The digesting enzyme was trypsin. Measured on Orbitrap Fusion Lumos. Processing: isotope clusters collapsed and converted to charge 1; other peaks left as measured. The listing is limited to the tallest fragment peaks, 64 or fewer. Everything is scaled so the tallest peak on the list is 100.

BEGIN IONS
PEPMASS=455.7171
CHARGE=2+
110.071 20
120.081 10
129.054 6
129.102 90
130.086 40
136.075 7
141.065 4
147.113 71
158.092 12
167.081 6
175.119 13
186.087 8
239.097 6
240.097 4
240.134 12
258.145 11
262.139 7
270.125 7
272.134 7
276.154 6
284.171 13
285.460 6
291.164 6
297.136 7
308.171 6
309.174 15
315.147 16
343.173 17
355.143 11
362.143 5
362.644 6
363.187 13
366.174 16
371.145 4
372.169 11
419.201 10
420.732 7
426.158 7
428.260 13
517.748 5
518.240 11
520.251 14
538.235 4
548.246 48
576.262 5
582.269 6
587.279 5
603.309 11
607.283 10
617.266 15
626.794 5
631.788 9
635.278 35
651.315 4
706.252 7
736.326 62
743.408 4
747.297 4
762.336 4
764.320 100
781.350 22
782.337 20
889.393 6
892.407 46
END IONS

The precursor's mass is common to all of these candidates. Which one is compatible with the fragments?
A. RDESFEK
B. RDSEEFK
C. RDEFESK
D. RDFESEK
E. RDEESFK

(D)
Matched ions (b and y): 5 for A, 3 for B, 5 for C, 8 for D and 3 for E.

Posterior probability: 99%
What each peak is:
- F immonium, 120.081
- y1-H2O, 129.102
- y1-NH3, 130.086
- y1, 147.113
- y2-H2O, 258.145
- b2, 272.134
- y2, 276.154
- y3, 363.187
- b3, 419.201
- a4, 520.251
- b4, 548.246
- a5, 607.283
- b5-H2O, 617.266
- b5, 635.278
- a6, 736.326
- b6-NH3, 747.297
- b6, 764.320